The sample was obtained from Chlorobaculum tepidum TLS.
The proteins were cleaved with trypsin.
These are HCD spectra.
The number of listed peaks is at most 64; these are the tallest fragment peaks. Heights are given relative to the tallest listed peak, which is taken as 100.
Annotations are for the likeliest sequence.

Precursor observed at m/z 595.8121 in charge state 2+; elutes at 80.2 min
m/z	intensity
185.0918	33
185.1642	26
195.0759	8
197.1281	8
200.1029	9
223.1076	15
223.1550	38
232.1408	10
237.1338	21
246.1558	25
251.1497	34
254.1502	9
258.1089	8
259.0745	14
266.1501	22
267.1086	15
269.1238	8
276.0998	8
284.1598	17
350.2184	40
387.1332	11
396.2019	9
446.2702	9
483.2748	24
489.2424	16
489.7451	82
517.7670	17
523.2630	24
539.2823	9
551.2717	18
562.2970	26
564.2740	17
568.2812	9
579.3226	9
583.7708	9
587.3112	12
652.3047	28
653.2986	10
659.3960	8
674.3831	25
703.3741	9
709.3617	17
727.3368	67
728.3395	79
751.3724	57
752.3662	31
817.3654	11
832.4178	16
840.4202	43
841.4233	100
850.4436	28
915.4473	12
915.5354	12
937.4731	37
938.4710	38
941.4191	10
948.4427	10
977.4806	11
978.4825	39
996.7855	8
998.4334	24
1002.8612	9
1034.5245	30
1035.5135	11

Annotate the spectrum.
246.1558 -> y2; 254.1502 -> b3; 517.7670 -> y9++; 523.2630 -> y4; 652.3047 -> y5; 751.3724 -> y6; 850.4436 -> y7; 937.4731 -> y8; 938.4710 -> y8 13C; 1034.5245 -> y9

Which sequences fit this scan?
GVPSVVEYNAR
Certainty: secure

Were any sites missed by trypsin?
Zero.